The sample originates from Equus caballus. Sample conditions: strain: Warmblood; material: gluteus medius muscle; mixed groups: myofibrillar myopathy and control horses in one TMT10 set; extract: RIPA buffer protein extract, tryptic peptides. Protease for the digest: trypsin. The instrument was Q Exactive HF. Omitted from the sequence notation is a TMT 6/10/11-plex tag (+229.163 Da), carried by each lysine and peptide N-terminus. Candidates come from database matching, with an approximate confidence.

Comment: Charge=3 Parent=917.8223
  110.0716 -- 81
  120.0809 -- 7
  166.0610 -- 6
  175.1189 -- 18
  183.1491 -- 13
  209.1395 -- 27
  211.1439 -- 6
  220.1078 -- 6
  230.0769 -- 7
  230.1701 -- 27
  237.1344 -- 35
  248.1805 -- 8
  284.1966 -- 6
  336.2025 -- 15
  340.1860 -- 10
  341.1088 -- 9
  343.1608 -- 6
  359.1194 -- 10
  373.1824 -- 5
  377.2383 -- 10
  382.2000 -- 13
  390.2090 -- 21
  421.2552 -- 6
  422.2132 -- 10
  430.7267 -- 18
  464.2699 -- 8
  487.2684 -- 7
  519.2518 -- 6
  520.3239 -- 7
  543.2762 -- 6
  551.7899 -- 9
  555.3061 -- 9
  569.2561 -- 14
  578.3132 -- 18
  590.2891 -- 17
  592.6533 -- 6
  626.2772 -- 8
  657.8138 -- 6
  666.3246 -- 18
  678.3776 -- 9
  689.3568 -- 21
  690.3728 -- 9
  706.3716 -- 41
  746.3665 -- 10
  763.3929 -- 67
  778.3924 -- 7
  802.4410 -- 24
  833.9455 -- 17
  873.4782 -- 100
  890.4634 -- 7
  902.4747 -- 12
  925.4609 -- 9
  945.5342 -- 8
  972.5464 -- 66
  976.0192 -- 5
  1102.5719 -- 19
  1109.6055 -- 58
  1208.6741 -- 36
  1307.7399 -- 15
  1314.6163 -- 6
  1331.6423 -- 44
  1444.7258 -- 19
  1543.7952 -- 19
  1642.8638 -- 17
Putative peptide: FSNQGPLENDLVVHVALVAESQR 99%
Monoisotopic mass: 2750.4554 Da
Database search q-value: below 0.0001
From protein: Phosphorylase b kinase regulatory subunit (PHKB, F7CHY6)
Protein positions: 492-514
Organism: Equus caballus
Measured neutral mass: 2750.445 Da
Order taken from the database: P6-E8, N9-D10, S21-Q22
Identified fragments:
- 110.0716: imm. H
- 120.0809: imm. F
- 175.1189: y1
- 183.1491: int. PL-CO
- 209.1395: int. VH-CO
- 211.1439: int. PL
- 230.0769: int. ND
- 230.1701: tag ion
- 237.1344: int. VH
- 284.1966: int. VAL
- 336.2025: int. VVH
- 340.1860: int. PLE
- 341.1088: int. END-H2O
- 343.1608: int. NDL
- 359.1194: int. END
- 373.1824: y3-NH3
- 377.2383: b1
- 390.2090: y3
- 421.2552: int. HVAL
- 464.2699: b2
- 519.2518: y4
- 555.3061: y10 2+
- 569.2561: int. PLEND
- 578.3132: b3
- 590.2891: y5
- 678.3776: a4
- 689.3568: y6
- 706.3716: b4
- 746.3665: b5-NH3
- 763.3929: b5
- 802.4410: y7
- 873.4782: y8
- 890.4634: b14 2+
- 972.5464: y9
- 1102.5719: b8
- 1109.6055: y10
- 1208.6741: y11
- 1307.7399: y12
- 1314.6163: b10-NH3
- 1331.6423: b10
- 1444.7258: b11
- 1543.7952: b12
- 1642.8638: b13